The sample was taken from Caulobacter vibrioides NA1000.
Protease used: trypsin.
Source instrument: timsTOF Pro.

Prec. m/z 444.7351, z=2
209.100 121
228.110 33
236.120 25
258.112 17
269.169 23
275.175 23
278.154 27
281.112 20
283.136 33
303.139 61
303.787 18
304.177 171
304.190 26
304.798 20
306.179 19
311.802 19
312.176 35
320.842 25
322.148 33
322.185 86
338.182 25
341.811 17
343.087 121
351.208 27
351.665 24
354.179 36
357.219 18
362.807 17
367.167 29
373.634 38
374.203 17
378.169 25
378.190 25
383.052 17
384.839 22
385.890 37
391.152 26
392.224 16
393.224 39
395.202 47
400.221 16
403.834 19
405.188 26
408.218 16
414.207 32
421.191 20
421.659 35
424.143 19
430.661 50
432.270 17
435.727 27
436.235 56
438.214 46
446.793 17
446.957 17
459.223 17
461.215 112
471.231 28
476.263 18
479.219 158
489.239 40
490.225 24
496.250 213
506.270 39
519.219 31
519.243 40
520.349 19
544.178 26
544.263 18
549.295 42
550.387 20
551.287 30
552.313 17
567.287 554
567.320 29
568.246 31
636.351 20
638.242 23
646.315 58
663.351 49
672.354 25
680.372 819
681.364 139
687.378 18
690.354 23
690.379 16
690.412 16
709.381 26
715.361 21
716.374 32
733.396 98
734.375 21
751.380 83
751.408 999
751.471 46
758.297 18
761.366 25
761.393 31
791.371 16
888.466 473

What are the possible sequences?
HAIATGYR
ID confidence: 0.99

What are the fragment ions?
mz,ion
338.182,y2 +YR
395.202,y3 +G
496.250,y4 +T
567.287,y5 +A
680.372,y6 +I
751.408,y7 +A
209.100,b2 +HA
322.185,b3 +I
393.224,b4 +A
551.287,b6 +TG
479.219,y4-17
663.351,y6-17
733.396,y7-18
734.375,y7-17
304.177,b3-18
476.263,b5-18
435.727,parent-18(2+)
888.466,parent

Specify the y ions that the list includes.
y2, y3, y4, y5, y6 and y7.